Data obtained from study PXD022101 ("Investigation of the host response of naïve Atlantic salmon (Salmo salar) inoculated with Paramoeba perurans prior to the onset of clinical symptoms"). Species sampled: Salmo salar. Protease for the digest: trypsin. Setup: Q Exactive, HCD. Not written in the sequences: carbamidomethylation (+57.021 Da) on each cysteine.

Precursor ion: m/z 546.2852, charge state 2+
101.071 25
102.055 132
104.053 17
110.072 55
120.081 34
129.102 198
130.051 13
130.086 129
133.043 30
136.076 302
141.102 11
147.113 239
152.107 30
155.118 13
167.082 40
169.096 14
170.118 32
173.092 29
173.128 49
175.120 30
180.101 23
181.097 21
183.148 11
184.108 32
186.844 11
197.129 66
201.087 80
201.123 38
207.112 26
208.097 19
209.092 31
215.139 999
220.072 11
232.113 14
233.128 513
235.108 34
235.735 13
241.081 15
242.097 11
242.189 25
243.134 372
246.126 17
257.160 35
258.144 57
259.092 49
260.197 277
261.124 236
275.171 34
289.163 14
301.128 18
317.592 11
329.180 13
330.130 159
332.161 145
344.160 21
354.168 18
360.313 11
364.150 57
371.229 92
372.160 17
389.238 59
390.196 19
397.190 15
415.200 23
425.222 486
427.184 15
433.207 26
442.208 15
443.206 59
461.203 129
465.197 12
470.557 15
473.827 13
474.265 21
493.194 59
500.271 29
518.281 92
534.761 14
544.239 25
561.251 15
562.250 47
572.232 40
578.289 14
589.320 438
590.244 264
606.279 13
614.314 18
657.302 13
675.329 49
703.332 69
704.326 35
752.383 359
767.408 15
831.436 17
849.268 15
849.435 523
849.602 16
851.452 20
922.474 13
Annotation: 147.113 is y1+ +K, 260.197 is y2+ +I, 389.238 is y3+ +E, 518.281 is y4+ +E, 589.320 is y5+ +A, 752.383 is y6+ +Y, 849.435 is y7+ +P, 425.222 is y7++, 243.134 is b2+ +LE, 703.332 is b6+, 129.102 is y1-H2O+, 130.086 is y1-NH3+, 242.189 is y2-H2O+, 371.229 is y3-H2O+, 500.271 is y4-H2O+, 215.139 is a2+, 173.092 is internal-AE-CO, 201.087 is internal-AE, 207.112 is internal-YA-CO, 233.128 is internal-PY-CO, 235.108 is internal-YA, 241.081 is internal-EE-H2O, 259.092 is internal-EE, 261.124 is internal-PY, 330.130 is internal-AEE, 332.161 is internal-PYA, 364.150 is internal-YAE, 461.203 is internal-EPYA, 493.194 is internal-YAEE, 590.244 is internal-PYAEE, 102.055 is imm(E), 136.076 is imm(Y)
Leading candidate: LEPYAEEIK
Chance of being right: 99%
Modifications: none; Molecular formula: C50H78N10O17; Calculated monoisotopic mass: 1090.5546 Da; Mass error: +1.1 ppm; Backbone bonds with an ion: 7 of 8; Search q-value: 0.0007; Neutral mass: 1090.556 Da; Order taken from the database: L1-E2